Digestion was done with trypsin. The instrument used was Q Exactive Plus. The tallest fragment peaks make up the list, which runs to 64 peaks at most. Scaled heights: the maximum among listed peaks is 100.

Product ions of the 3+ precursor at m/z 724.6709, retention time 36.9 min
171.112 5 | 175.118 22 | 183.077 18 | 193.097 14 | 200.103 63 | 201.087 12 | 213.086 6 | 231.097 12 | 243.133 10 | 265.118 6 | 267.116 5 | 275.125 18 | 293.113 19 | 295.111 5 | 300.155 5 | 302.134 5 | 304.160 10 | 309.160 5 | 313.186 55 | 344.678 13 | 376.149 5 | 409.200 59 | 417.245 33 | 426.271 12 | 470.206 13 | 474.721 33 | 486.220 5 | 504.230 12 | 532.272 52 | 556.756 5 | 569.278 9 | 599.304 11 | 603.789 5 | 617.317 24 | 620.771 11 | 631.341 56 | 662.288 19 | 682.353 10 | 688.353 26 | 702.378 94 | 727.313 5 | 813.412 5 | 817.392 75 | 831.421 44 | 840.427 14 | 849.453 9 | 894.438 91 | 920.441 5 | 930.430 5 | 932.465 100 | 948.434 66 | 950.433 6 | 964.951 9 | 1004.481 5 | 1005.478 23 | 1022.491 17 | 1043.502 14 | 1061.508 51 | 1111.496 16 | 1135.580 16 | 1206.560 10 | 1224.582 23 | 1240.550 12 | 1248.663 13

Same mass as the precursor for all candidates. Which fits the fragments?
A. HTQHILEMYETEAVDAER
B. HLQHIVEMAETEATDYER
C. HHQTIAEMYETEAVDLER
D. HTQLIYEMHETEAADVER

Option C: HHQTIAEMYETEAVDLER. For the b and y ions, the match counts are 5 for A, 2 for B, 23 for C and 2 for D.

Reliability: confident, 99%
Ions assigned: 171.112 [internal AV], 175.118 [y1], 183.077 [internal AE-H2O], 201.087 [internal AE], 213.086 [internal ET-H2O], 231.097 [internal ET], 243.133 [internal LE], 265.118 [internal YE-CO], 267.116 [internal MY-CO], 275.125 [b2], 293.113 [internal YE], 295.111 [internal MY], 300.155 [b5-H2O²⁺], 302.134 [internal TEA], 304.160 [y2], 309.160 [b5²⁺], 344.678 [b6²⁺], 409.200 [b7²⁺], 417.245 [y3], 474.721 [b8²⁺], 486.220 [b4-H2O], 504.230 [b4], 532.272 [y4], 599.304 [b5-H2O], 603.789 [y10-H2O²⁺], 617.317 [b5], 620.771 [b10²⁺], 631.341 [y5], 662.288 [b11-H2O²⁺], 688.353 [b6], 702.378 [y6], 813.412 [y7-H2O], 817.392 [b7], 831.421 [y7], 920.441 [a8], 930.430 [b8-H2O], 932.465 [y8], 948.434 [b8], 1043.502 [y9-H2O], 1061.508 [y9], 1111.496 [b9], 1206.560 [y10-H2O], 1224.582 [y10], 1240.550 [b10]
Likely co-fragmented peptide: AQLLQPDLVC[Carbamidomethyl]YK/2 at m/z 724.38, with 200.103 [b2], 313.186 [b3], 426.271 [b4], 470.206 [y3], 569.278 [y4], 682.353 [y5], 894.438 [y7], 1022.491 [y8], 1135.580 [y9], 1248.663 [y10]